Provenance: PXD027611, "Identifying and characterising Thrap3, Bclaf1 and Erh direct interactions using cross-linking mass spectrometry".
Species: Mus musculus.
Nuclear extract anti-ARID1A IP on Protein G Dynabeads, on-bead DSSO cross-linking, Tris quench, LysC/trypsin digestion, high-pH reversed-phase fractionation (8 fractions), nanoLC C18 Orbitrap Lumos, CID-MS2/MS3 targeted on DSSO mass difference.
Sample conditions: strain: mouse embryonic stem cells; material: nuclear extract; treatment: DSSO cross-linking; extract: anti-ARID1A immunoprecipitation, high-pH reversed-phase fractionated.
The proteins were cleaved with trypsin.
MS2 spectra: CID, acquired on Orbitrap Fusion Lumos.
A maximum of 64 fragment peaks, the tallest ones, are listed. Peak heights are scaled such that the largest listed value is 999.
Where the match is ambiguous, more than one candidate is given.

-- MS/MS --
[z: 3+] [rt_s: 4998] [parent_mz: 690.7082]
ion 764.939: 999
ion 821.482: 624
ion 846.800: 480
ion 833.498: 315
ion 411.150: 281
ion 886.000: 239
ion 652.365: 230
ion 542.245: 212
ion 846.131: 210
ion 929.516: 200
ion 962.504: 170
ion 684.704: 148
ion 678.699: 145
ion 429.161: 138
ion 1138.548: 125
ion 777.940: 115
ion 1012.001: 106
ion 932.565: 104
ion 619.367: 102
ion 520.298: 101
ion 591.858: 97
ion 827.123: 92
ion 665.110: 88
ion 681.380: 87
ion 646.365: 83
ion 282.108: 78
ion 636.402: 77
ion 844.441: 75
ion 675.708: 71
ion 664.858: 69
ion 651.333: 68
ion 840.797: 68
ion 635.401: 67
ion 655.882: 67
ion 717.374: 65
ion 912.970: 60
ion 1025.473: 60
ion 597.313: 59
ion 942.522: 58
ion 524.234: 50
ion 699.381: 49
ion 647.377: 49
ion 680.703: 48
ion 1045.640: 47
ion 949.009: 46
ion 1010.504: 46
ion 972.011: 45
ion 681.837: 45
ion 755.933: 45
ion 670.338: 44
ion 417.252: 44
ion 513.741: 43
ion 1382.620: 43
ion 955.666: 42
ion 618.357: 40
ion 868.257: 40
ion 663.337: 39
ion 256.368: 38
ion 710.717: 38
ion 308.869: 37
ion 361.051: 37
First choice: (fo)-SPSELFAQHIVTIVHHVK, 80%
Neutral mass: 2069.103 Da
Explained peaks: 282.11 (b3-H2O), 411.15 (b4-H2O), 417.25 (y7 2+), 429.16 (b4), 520.30 (y4), 524.23 (b5-H2O), 542.25 (b5), 591.86 (y10 2+), 619.37 (y5), 647.38 (y11-NH3 2+), 652.37 (y17 3+), 655.88 (y11 2+), 684.70 (precursor-H2O 3+), 717.37 (b13-H2O 2+), 755.93 (y13-H2O 2+), 764.94 (y13 2+), 821.48 (y14 2+), 833.50 (y7), 844.44 (b15 2+), 886.00 (y15 2+), 912.97 (b16 2+), 929.52 (y16 2+), 932.57 (y8), 962.50 (b17 2+), 1025.47 (b9), 1045.64 (y9), 1138.55 (b10)